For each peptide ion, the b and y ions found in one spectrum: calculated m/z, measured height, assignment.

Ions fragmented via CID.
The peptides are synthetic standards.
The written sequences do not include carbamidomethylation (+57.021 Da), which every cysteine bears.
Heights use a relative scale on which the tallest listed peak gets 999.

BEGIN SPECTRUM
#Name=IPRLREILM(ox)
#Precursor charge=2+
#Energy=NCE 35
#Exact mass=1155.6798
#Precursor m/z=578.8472
peak_mz|relative abundance|assignment
496.3242|999|b_8 2+
383.2401|488|b_6 2+
473.7787|289|y_7 2+
439.7822|266|b_7 2+
522.3051|111|y_8 2+
790.4492|111|y_6
279.1373|89|y_2
318.7188|89|b_5 2+
367.2452|67|b_3
636.4304|67|b_5
991.6411|67|b_8
166.0532|44|y_1
392.2214|44|y_3
521.2640|44|y_4
765.4730|44|b_6
878.5571|44|b_7
480.3293|22|b_4
677.3651|22|y_5
END SPECTRUM

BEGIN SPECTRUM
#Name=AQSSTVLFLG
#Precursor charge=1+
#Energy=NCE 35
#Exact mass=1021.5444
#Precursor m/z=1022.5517
peak_mz|relative abundance|assignment
947.5197|999|b_9
834.4356|450|b_8
687.3672|120|b_7
574.2831|80|b_6
548.3442|30|y_5
736.4240|20|y_7
823.4560|20|y_8
END SPECTRUM

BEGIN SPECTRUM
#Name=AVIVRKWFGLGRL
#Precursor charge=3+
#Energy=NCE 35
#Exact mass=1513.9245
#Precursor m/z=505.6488
peak_mz|relative abundance|assignment
672.9168|999|y_11 2+
616.3748|577|y_10 2+
515.3300|192|y_5
427.2740|154|b_7 2+
662.3984|154|y_6
667.4614|96|b_6
488.7900|77|y_8 2+
171.1128|58|b_2
345.2245|58|y_3
458.3085|58|y_4
566.8405|58|y_9 2+
722.4510|58|y_12 2+
284.1969|38|b_3
383.2653|19|b_4
424.7425|19|y_7 2+
539.3664|19|b_5
848.4777|19|y_7
END SPECTRUM